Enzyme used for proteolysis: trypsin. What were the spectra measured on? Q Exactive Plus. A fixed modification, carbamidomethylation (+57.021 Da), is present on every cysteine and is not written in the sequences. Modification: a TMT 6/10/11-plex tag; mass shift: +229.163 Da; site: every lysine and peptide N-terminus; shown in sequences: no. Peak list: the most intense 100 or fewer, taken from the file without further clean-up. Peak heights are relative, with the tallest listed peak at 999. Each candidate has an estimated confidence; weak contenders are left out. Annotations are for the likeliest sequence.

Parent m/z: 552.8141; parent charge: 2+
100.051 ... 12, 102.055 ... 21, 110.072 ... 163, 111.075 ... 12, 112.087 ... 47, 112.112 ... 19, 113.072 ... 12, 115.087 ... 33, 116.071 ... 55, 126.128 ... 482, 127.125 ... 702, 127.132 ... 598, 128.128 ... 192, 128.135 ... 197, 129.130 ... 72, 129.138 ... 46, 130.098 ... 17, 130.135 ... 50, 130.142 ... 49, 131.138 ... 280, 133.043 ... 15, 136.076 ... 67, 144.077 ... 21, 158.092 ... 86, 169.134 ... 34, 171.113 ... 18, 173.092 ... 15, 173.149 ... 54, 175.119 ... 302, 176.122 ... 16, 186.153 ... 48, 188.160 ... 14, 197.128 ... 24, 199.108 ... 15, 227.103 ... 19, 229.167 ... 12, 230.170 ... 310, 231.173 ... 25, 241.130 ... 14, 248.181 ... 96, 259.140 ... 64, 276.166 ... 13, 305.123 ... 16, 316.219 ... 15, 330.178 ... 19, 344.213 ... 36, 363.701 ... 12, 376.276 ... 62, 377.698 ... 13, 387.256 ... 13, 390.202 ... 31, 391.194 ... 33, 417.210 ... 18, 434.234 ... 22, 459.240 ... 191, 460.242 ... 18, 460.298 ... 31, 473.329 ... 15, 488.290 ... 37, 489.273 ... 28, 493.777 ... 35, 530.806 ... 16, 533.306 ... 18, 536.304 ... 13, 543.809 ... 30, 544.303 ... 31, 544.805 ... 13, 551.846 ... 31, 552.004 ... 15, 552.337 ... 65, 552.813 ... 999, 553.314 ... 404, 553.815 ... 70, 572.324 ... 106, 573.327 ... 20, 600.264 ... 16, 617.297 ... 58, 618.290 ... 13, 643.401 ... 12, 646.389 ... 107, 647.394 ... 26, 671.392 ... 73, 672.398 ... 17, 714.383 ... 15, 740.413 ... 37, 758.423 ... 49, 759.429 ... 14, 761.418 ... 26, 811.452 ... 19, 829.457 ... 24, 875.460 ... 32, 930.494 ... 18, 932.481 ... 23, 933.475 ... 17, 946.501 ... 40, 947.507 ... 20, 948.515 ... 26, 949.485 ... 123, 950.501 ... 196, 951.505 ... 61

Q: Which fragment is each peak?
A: imm R-NH3 112.087 | tag reporter 126.128 | tag reporter 127.125 | tag reporter 127.132 | tag reporter 128.128 | tag reporter 128.135 | tag reporter 129.130 | tag reporter 129.138 | tag reporter 130.135 | tag reporter 130.142 | tag reporter 131.138 | y1-NH3 158.092 | y1 175.119 | y1+i 176.122 | cleaved tag 230.170 | cleaved tag+i 231.173 | y2-NH3 259.140 | y2 276.166 | a1 316.219 | y3-NH3 330.178 | b1 344.213 | y4-NH3 417.210 | y4 434.234 | b2 459.240 | b2+i 460.242 | y5 533.306 | p-H2O^2 543.809 | p-NH3^2 544.303 | p-NH3^2+i 544.805 | p^2 552.813 | p^2+i 553.314 | p^2+2i 553.815 | b3 572.324 | b3+i 573.327 | a4 643.401 | y6 646.389 | y6+i 647.394 | b4 671.392 | b4+i 672.398 | b5-H2O 740.413 | b5 758.423 | b5+i 759.429 | y7 761.418 | b6-H2O 811.452 | b6 829.457

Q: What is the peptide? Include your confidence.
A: NDLVSATR
Assignment confidence: 0.99
Other candidates: none found

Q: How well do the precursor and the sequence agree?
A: The expected m/z is 552.8142, making the error -0.1 ppm.

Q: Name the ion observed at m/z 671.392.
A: m/z 671.392 is labelled b4, which refers to the first 4 residues (NDLV), charge 1+.

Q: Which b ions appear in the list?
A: b1, b2, b3, b4, b5 and b6.